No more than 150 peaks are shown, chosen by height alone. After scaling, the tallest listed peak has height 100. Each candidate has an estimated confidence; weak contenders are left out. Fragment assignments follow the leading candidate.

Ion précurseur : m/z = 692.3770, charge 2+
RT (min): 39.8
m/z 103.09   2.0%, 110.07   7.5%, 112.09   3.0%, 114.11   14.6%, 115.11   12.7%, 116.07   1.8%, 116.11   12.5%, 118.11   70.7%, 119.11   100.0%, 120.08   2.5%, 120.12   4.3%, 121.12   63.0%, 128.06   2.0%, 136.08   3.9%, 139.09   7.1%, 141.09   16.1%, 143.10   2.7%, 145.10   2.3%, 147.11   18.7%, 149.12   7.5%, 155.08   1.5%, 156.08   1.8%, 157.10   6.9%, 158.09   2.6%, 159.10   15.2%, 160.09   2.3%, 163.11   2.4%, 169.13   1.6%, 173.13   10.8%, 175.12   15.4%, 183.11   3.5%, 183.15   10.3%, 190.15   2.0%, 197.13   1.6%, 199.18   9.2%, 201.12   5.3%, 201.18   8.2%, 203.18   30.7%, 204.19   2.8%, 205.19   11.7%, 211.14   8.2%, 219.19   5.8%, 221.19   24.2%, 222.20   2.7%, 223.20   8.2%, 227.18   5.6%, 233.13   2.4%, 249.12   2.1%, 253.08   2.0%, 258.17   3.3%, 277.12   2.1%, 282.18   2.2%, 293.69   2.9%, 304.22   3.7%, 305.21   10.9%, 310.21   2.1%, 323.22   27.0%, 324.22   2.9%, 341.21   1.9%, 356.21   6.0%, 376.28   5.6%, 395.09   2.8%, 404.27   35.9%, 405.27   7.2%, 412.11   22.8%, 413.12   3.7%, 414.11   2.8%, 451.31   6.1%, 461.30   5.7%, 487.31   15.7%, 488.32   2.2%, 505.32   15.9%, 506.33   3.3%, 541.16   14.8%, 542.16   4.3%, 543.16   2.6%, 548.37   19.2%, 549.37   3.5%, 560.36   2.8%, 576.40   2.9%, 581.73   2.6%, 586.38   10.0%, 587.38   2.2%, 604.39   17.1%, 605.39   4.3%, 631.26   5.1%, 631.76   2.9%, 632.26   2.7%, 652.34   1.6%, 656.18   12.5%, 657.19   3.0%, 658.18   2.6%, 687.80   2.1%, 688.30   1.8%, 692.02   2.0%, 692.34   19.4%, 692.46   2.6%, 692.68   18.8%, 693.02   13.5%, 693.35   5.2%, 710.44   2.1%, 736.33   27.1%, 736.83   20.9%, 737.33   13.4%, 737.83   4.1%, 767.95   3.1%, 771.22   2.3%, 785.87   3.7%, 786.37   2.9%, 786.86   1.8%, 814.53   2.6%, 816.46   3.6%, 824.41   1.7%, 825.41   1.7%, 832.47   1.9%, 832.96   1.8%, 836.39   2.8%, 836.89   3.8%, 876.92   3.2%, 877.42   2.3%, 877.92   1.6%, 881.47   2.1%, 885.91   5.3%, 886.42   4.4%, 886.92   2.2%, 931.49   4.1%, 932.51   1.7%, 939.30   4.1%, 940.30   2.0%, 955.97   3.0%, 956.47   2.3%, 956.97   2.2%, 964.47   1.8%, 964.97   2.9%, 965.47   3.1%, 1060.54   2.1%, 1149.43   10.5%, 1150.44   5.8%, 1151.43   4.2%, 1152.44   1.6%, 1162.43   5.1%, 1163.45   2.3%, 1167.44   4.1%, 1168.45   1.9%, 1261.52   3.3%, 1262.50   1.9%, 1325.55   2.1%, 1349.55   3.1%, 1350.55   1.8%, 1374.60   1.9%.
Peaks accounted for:
ion	m/z
y1	451.31
y2	548.37
y5	881.47
b2	227.18
b3	356.21
b7	836.39
a2	199.18
reporter	114.11
reporter	115.11
reporter	116.11
reporter	118.11
reporter	119.11
reporter	120.12
reporter	121.12
y2 isotope	549.37
Rank 1: IIEFMSDPK[+304.2054]
Assignment confidence: 60%
Other contenders: none in contention
Measured neutral mass: 1382.739 Da

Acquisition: Sample source (organism): Penaeus vannamei. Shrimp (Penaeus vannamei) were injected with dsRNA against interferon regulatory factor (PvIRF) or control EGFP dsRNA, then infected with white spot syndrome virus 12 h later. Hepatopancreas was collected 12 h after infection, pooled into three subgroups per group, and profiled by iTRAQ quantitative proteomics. The enzyme used for digestion was trypsin. The measurements were made on Q Exactive HF.